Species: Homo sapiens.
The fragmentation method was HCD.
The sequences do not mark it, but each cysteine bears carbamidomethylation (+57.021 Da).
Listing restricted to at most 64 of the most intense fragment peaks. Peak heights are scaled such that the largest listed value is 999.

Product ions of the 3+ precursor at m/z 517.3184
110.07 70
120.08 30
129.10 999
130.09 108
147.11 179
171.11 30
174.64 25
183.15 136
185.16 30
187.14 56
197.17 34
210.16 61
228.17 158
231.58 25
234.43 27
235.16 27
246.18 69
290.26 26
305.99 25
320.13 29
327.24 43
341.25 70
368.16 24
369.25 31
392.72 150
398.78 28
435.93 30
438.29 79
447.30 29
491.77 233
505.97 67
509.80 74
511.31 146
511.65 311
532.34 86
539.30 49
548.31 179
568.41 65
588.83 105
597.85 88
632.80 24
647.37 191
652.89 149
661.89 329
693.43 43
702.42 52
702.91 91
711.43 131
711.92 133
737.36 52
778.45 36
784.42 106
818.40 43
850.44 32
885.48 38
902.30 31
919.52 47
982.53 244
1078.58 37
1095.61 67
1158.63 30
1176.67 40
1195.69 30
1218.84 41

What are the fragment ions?
y1 +K (147.11); y2 +V (246.18); y5 +ASK (532.34); y6 +D (647.37); y7 +H (784.42); y7(2+) (392.72); y8 +T (885.48); y9 +P (982.53); y9(2+) (491.77); y10 +L (1095.61); y10(2+) (548.31); y11(2+) +V (597.85); y12(2+) +K (661.89); y13(2+) +V (711.43); b2 +KV (228.17); b5 +KVL (568.41); b9(2+) (509.80); b11 +AS (1176.67); b11(2+) (588.83); b12(2+) +K (652.89); b13(2+) +V (702.42); y1-18 (129.10); y1-17 (130.09); y10-17 (1078.58); y10-18(2+) (539.30); y13-17(2+) (702.91); b2-18 (210.16); precursor-18(3+) (511.31); precursor-17(3+) (511.65); int. VKV (327.24); int. KVL (341.25); Imm-H (110.07); y13(2+) iso1 (711.92)

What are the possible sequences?
KVKVLPTHDASKVK - 99%

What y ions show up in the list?
y1, y2, y5, y6, y7, y8, y9, y10, y11, y12 and y13.

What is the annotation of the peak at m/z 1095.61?
That's y10 at m/z 1095.61, in other words the last 10 residues (LPTHDASKVK), charge 1+.